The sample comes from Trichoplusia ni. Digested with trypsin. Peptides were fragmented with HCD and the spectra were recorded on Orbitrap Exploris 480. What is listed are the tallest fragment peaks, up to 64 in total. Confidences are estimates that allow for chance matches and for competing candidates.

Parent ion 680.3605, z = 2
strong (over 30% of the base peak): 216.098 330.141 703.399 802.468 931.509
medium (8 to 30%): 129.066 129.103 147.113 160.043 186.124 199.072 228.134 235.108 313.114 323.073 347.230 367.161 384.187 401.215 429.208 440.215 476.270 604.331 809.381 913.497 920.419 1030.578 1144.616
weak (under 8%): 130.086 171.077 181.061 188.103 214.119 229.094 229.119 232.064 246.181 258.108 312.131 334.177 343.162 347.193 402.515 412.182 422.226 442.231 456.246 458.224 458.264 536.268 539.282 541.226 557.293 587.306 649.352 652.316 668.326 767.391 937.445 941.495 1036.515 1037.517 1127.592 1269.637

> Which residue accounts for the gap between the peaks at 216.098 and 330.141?
Delta = 114.043; match: asparagine (N) (residue mass 114.043).

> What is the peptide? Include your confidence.
1. TNNVEVVQETVK: secure

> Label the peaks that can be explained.
129.103  y1-H2O+
130.086  y1-NH3+
147.113  y1+
186.124  int(NV-CO)
188.103  a2+
199.072  b2-NH3+
214.119  int(NV)
216.098  b2+
228.134  int(VQ)
229.094  int(NN)
229.119  int(VE)
246.181  y2+
258.108  int(QE)
312.131  b3-H2O+
313.114  b3-NH3+
330.141  b3+
343.162  int(NVE)
347.230  y3+
401.215  a4+
412.182  b4-NH3+
429.208  b4+
442.231  int(NVEV)
456.246  int(EVVQ)
458.224  int(VQET)
458.264  y4-H2O+
476.270  y4+
541.226  b5-NH3+
587.306  y5-NH3+
604.331  y5+
703.399  y6+
802.468  y7+
913.497  y8-H2O+
931.509  y8+
1030.578  y9+
1127.592  y10-NH3+
1144.616  y10+